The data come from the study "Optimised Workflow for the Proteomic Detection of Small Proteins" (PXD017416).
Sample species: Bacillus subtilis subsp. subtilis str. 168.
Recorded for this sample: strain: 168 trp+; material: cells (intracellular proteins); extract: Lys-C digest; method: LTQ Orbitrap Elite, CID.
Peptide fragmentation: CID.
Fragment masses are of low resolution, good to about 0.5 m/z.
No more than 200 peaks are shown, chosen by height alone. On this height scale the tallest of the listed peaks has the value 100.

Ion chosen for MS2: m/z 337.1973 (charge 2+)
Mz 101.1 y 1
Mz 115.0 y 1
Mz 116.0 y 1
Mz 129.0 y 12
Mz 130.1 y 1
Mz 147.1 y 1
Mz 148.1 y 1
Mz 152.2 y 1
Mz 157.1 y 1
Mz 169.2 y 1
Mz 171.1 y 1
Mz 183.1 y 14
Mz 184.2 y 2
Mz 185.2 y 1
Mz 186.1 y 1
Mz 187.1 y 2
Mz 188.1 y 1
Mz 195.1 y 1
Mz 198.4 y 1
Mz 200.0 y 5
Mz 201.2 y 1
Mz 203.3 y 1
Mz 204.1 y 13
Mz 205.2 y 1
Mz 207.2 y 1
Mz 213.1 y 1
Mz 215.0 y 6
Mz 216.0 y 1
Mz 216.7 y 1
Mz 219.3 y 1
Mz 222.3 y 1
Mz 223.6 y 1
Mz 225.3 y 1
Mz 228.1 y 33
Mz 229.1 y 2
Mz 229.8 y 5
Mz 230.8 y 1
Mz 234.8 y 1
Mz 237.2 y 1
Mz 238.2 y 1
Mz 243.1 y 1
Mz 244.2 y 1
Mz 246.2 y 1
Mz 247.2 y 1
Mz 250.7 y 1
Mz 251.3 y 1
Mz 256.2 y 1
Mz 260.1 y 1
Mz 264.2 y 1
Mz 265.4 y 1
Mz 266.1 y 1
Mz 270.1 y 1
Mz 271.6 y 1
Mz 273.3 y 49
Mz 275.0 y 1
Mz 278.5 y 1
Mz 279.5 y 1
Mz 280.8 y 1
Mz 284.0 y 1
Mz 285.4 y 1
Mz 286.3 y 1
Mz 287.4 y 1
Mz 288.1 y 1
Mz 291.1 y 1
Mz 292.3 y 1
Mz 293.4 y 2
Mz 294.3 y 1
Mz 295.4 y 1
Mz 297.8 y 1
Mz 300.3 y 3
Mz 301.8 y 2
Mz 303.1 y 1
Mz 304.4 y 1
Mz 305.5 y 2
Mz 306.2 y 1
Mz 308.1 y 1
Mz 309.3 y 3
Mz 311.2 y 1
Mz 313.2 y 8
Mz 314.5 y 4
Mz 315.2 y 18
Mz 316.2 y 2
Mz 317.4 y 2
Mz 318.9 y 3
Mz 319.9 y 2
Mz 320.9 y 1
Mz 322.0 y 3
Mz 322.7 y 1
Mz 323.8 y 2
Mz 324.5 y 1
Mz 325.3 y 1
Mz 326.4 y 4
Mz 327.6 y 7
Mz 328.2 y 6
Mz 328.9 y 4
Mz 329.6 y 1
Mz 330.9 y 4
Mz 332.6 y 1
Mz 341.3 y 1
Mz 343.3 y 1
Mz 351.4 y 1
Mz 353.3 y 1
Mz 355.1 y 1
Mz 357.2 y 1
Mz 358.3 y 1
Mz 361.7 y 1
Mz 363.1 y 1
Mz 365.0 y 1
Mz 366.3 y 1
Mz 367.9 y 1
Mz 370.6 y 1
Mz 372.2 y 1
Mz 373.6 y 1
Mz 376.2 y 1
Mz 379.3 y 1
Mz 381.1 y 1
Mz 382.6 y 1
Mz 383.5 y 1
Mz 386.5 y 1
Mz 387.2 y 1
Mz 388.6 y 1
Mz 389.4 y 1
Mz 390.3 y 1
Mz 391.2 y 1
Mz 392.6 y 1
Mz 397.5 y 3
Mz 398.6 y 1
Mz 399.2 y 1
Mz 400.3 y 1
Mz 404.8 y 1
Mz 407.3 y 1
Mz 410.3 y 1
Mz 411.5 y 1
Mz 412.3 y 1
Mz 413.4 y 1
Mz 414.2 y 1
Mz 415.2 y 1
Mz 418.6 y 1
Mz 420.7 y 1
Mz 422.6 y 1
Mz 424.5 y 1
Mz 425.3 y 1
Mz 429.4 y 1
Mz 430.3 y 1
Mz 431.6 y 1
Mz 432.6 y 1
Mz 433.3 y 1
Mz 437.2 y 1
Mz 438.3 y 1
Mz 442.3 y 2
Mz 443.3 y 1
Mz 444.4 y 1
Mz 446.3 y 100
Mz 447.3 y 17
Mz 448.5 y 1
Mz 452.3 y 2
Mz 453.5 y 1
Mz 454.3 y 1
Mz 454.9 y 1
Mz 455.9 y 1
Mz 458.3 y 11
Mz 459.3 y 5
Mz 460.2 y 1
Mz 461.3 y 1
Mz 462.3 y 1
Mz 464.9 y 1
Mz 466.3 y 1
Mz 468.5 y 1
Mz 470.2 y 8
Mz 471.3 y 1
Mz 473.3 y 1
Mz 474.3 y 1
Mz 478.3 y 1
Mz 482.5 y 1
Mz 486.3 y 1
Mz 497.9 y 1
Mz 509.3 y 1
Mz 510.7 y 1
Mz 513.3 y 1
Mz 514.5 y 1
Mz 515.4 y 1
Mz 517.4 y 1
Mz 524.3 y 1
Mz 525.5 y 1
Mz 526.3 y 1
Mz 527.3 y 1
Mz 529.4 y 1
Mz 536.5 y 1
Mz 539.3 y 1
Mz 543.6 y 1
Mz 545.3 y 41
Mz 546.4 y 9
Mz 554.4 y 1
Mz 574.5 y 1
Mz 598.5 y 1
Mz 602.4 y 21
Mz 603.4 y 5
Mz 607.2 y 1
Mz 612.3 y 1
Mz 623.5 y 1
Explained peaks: y2 204.1, y4 446.3, y5 545.3, y5++ 273.3, y6 602.4, y6++ 301.8, b2 129.0, b3 228.1, b5 470.2, y2-NH3 187.1, y3-H2O 315.2, a4 313.2, precursor-H2O++ 328.2, y4 isotope 447.3, b5 isotope 471.3, y5 isotope 546.4, y6 isotope 603.4
ID: AGVIEGK (prob. 0.85)
PTMs: none
Elemental formula: C29H52N8O10
Calculated monoisotopic mass: 672.3806 Da
Error: -0.9 ppm
Bond coverage: 4 of 6
From protein: Large ribosomal subunit protein uL10 (rplJ, P42923)
Residues: 110-116
Protein's organism: Bacillus subtilis
Observed mass: 672.380 Da